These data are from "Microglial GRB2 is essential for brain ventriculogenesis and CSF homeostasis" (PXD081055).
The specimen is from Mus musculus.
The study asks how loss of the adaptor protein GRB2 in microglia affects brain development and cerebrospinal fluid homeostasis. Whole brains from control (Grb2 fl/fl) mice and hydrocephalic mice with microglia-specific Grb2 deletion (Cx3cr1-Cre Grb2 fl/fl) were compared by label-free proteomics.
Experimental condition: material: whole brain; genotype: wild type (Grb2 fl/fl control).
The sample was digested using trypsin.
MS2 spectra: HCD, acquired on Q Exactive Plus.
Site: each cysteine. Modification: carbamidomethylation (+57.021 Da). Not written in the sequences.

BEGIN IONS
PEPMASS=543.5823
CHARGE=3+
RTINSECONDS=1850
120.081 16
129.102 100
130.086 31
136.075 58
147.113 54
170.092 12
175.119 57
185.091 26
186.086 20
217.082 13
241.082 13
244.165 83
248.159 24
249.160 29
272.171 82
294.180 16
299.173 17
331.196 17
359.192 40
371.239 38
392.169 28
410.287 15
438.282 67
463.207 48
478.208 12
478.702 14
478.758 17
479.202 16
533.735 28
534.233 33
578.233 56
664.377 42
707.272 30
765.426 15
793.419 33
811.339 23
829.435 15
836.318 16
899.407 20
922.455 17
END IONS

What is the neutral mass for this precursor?
The calculation (m/z − 1.00728) × 3 returns 1627.725 Da.

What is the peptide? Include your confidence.
RPLAPEEEEDAGCR
Posterior probability: 0.99

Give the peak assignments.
[(175.119, "y1"), (392.169, "y3"), (410.287, "a4"), (438.282, "b4"), (463.207, "y4"), (578.233, "y5"), (664.377, "b6"), (707.272, "y6"), (765.426, "a7"), (793.419, "b7"), (836.318, "y7"), (922.455, "b8")]

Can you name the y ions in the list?
y1, y3, y4, y5, y6 and y7.

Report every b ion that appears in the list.
b4, b6, b7 and b8.